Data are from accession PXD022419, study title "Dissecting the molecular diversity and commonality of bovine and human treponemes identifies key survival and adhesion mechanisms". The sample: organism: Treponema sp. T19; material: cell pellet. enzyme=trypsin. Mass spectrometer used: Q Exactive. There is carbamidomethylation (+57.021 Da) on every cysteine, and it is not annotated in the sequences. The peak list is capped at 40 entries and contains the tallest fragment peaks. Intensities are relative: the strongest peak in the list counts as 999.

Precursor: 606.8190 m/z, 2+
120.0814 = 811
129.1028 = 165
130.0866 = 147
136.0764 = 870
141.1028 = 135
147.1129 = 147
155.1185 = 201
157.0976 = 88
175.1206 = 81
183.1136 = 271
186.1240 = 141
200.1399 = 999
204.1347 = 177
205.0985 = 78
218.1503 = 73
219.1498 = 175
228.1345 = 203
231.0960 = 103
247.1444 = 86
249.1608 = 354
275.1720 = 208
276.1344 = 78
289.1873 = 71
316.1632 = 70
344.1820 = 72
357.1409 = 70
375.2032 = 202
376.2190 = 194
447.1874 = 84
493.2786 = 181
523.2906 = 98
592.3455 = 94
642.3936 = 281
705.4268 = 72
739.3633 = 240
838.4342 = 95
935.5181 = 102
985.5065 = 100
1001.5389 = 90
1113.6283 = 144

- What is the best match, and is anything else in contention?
  NLFVTDFTAGK (99%)

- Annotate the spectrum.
  200.1399 → a2
120.0814 → imm F
739.3633 → y7
275.1720 → y3
228.1345 → b2
375.2032 → b3
376.2190 → y4
204.1347 → y2
219.1498 → internal FV-CO
129.1028 → y1-H2O
147.1129 → y1
130.0866 → y1-NH3
186.1240 → y2-H2O
985.5065 → y9
523.2906 → y5
838.4342 → y8
247.1444 → internal FV

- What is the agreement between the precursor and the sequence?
  By calculation the m/z is 606.8166, which means an error of +4.0 ppm.

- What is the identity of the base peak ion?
  m/z 200.1399, ion a2, the first 2 residues (NL), charge 1+, minus CO.